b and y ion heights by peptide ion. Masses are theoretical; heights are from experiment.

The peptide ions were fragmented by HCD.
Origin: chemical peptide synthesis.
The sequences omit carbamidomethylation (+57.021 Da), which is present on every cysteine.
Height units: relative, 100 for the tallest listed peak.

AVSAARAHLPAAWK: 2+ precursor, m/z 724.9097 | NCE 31
* 147.113: 21 = y1
* 171.113: 7 = b2
* 258.145: 3 = b3
* 329.182: 1 = b4
* 333.192: 51 = y2
* 382.712: 10 = b8^2
* 404.229: 21 = y3
* 439.254: 26 = b9^2
* 475.266: 5 = y4
* 487.780: 9 = b10^2
* 523.299: 51 = b11^2
* 556.320: 7 = b6
* 558.817: 79 = b12^2
* 572.319: 81 = y5
* 596.341: 2 = y11^2
* 627.357: 5 = b7
* 639.857: 10 = y12^2
* 651.857: 18 = b13^2
* 685.403: 14 = y6
* 689.391: 3 = y13^2
* 764.416: 36 = b8
* 822.462: 3 = y7
* 877.500: 100 = b9
* 893.499: 4 = y8
* 974.553: 2 = b10
* 1045.590: 15 = b11
* 1049.600: 1 = y9
* 1116.627: 43 = b12
* 1120.637: 2 = y10
* 1278.707: 5 = y12
* 1302.707: 9 = b13

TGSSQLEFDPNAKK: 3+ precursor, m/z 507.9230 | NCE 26
* 147.113: 30 = y1
* 159.076: 52 = b2
* 246.108: 8 = b3
* 275.208: 7 = y2
* 279.174: 70 = y5^2
* 336.687: 5 = y6^2
* 346.245: 3 = y3
* 410.222: 18 = y7^2
* 460.288: 5 = y4
* 461.199: 17 = b5
* 474.743: 10 = y8^2
* 531.285: 12 = y9^2
* 557.341: 77 = y5
* 574.283: 13 = b6
* 595.314: 12 = y10^2
* 638.830: 37 = y11^2
* 672.367: 25 = y6
* 682.346: 90 = y12^2
* 703.326: 15 = b7
* 710.857: 100 = y13^2
* 819.436: 40 = y7
* 948.479: 20 = y8
* 965.421: 5 = b9
* 1061.563: 7 = y9

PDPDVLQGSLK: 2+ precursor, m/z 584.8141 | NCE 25
* 147.113: 2 = y1
* 213.087: 63 = b2
* 404.250: 5 = y4
* 425.167: 3 = b4
* 478.774: 95 = y9^2
* 524.235: 5 = b5
* 532.309: 5 = y5
* 536.288: 10 = y10^2
* 637.319: 2 = b6
* 645.393: 13 = y6
* 744.461: 7 = y7
* 765.378: 2 = b7
* 859.488: 6 = y8
* 956.541: 100 = y9
* 1071.568: 12 = y10

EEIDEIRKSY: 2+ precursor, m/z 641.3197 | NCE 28
* 182.081: 6 = y1
* 259.092: 64 = b2
* 269.113: 13 = y2
* 333.700: 1 = y5^2
* 372.177: 3 = b3
* 397.208: 7 = y3
* 398.222: 9 = y6^2
* 455.735: 13 = y7^2
* 487.203: 5 = b4
* 507.267: 2 = b8^2
* 512.277: 61 = y8^2
* 550.783: 37 = b9^2
* 553.309: 22 = y4
* 576.798: 18 = y9^2
* 616.246: 4 = b5
* 666.393: 31 = y5
* 795.436: 37 = y6
* 885.431: 5 = b7
* 910.463: 100 = y7
* 1013.526: 11 = b8
* 1023.547: 60 = y8
* 1100.558: 3 = b9
* 1152.589: 3 = y9

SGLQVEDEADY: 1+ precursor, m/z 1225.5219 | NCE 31
* 145.061: 3 = b2
* 182.081: 5 = y1
* 258.145: 55 = b3
* 297.108: 7 = y2
* 368.145: 4 = y3
* 386.203: 100 = b4
* 485.272: 49 = b5
* 614.314: 19 = b6
* 729.341: 13 = b7
* 858.384: 8 = b8
* 929.421: 5 = b9
* 1044.448: 2 = b10

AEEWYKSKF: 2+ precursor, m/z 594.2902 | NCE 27
* 166.086: 22 = y1
* 201.087: 100 = b2
* 294.181: 11 = y2
* 330.130: 45 = b3
* 336.689: 2 = y5^2
* 381.213: 17 = y3
* 429.729: 8 = y6^2
* 494.250: 51 = y7^2
* 509.308: 28 = y4
* 511.751: 15 = b8^2
* 516.209: 16 = b4
* 558.772: 23 = y8^2
* 672.372: 56 = y5
* 679.272: 9 = b5
* 807.367: 3 = b6
* 858.451: 59 = y6
* 894.399: 12 = b7
* 987.493: 61 = y7
* 1022.494: 14 = b8
* 1116.536: 3 = y8

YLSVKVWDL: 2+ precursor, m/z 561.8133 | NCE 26
* 132.102: 9 = y1
* 247.129: 11 = y2
* 277.155: 35 = b2
* 364.187: 4 = b3
* 433.208: 2 = y3
* 496.266: 4 = b8^2
* 660.372: 10 = y5
* 690.419: 6 = b6
* 759.440: 8 = y6
* 846.472: 100 = y7
* 876.498: 7 = b7
* 959.556: 12 = y8
* 991.525: 13 = b8

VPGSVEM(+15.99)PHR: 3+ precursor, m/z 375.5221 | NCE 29
* 175.119: 40 = y1
* 197.128: 6 = b2
* 205.119: 17 = y3^2
* 278.637: 5 = y4^2
* 312.178: 11 = y2
* 341.182: 14 = b4
* 343.158: 6 = y5^2
* 392.692: 9 = y6^2
* 409.231: 100 = y3
* 436.208: 10 = y7^2
* 464.719: 22 = y8^2
* 513.245: 10 = y9^2
* 556.266: 20 = y4
* 569.293: 2 = b6
* 685.309: 34 = y5
* 784.377: 7 = y6
* 871.409: 3 = y7
* 928.431: 13 = y8

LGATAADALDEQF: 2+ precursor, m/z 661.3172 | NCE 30
* 166.086: 100 = y1
* 171.113: 16 = b2
* 242.150: 14 = b3
* 294.145: 43 = y2
* 343.198: 12 = b4
* 414.235: 15 = b5
* 485.272: 16 = b6
* 600.299: 30 = b7
* 671.336: 42 = b8
* 784.420: 23 = b9
* 899.447: 32 = b10
* 1028.490: 9 = b11

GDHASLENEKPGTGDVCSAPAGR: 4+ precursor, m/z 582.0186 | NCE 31
* 175.119: 4 = y1
* 200.619: 24 = y4^2
* 232.140: 2 = y2
* 236.137: 2 = y5^2
* 303.178: 8 = y3
* 310.115: 13 = b3
* 359.669: 9 = y7^2
* 381.152: 14 = b4
* 400.230: 100 = y4
* 409.203: 1 = y8^2
* 468.184: 8 = b5
* 471.267: 21 = y5
* 503.559: 2 = b15^3
* 558.299: 60 = y6
* 581.268: 8 = b6
* 668.810: 7 = b13^2
* 697.321: 3 = b14^2
* 710.310: 11 = b7
* 718.330: 28 = y7
* 754.834: 85 = b15^2
* 804.368: 18 = b16^2
* 824.353: 5 = b8
* 884.384: 3 = b17^2
* 953.396: 11 = b9
* 1081.491: 6 = b10

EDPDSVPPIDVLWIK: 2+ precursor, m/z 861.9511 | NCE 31
* 147.113: 3 = y1
* 245.077: 5 = b2
* 260.197: 3 = y2
* 342.130: 1 = b3
* 446.276: 6 = y3
* 457.157: 1 = b4
* 492.300: 2 = y8^2
* 540.826: 16 = y9^2
* 544.189: 6 = b5
* 559.360: 6 = y4
* 643.257: 14 = b6
* 658.429: 6 = y5
* 773.456: 3 = y6
* 886.540: 1 = y7
* 983.592: 7 = y8
* 1080.645: 100 = y9
* 1179.714: 3 = y10
* 1266.746: 3 = y11

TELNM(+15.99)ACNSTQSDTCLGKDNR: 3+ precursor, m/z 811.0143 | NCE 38
* 175.119: 17 = y1
* 231.098: 71 = b2
* 289.162: 100 = y2
* 344.182: 9 = b3
* 404.189: 18 = y3
* 532.284: 7 = y4
* 589.305: 46 = y5
* 702.389: 20 = y6
* 862.420: 18 = y7
* 963.468: 37 = y8
* 1078.495: 19 = y9
* 1165.527: 28 = y10
* 1293.585: 12 = y11
* 1394.633: 6 = y12
* 1481.665: 8 = y13

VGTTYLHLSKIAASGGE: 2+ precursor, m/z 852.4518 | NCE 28
* 148.060: 20 = y1
* 157.097: 8 = b2
* 205.082: 30 = y2
* 258.145: 14 = b3
* 262.103: 31 = y3
* 349.135: 69 = y4
* 359.193: 7 = b4
* 420.173: 55 = y5
* 491.210: 54 = y6
* 522.256: 16 = b5
* 535.285: 14 = y11^2
* 550.809: 9 = b10^2
* 591.828: 8 = y12^2
* 604.294: 18 = y7
* 607.351: 19 = b11^2
* 635.340: 18 = b6
* 642.869: 15 = b12^2
* 673.359: 19 = y13^2
* 678.388: 31 = b13^2
* 721.904: 46 = b14^2
* 723.883: 19 = y14^2
* 732.389: 25 = y8
* 750.414: 24 = b15^2
* 772.399: 53 = b7
* 774.407: 21 = y15^2
* 778.925: 30 = b16^2
* 802.918: 24 = y16^2
* 819.421: 68 = y9
* 885.483: 59 = b8
* 932.505: 52 = y10
* 972.515: 29 = b9
* 1069.564: 100 = y11
* 1100.610: 25 = b10
* 1182.648: 38 = y12
* 1213.694: 27 = b11
* 1284.731: 41 = b12
* 1345.711: 12 = y13
* 1355.768: 26 = b13